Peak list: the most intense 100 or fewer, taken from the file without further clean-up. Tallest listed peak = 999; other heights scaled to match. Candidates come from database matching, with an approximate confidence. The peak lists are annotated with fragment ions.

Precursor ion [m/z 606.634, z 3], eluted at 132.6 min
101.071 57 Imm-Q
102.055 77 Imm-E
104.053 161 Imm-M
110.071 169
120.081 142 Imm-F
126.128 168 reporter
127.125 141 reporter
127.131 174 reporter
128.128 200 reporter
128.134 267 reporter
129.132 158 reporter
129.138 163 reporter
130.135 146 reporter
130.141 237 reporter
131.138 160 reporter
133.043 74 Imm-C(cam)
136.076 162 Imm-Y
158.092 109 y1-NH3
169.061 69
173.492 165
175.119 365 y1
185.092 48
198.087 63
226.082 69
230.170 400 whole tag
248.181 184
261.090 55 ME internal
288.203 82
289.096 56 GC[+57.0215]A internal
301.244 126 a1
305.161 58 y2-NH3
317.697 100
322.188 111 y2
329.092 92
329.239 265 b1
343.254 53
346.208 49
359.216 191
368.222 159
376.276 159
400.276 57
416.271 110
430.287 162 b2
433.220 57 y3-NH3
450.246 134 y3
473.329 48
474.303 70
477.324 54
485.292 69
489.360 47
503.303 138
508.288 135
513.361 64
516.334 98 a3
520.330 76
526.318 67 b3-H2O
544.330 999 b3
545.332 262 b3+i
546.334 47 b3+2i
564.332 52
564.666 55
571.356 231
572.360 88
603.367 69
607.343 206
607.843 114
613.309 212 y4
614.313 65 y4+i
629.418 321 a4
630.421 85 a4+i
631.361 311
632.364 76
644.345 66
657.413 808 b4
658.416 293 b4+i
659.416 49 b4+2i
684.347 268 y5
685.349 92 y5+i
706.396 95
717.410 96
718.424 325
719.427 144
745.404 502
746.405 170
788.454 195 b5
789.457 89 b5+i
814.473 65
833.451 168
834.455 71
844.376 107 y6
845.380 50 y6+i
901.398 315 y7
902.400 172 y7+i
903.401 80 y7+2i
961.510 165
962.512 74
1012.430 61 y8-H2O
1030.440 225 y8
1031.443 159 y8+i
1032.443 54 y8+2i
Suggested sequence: [+229.1629]-VTNLMEGC[+57.0215]AYQFR (confident, 99%)
Mods: a TMT 6/10/11-plex tag on the N-terminus and carbamidomethylation on C8
Molecular formula: C76[13C]4H125N20[15N]O23S2
Intensity explained: 63%
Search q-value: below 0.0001
Measured neutral mass: 1816.880 Da
Residues whose order the peaks leave open: none

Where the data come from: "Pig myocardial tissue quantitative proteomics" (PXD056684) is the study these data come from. Taxonomy: Sus scrofa domesticus. Conditions of this sample: strain: Large White; material: myocardial tissue. Enzymatic digestion was performed using trypsin. Acquisition details: instrument Orbitrap Fusion, fragmentation HCD.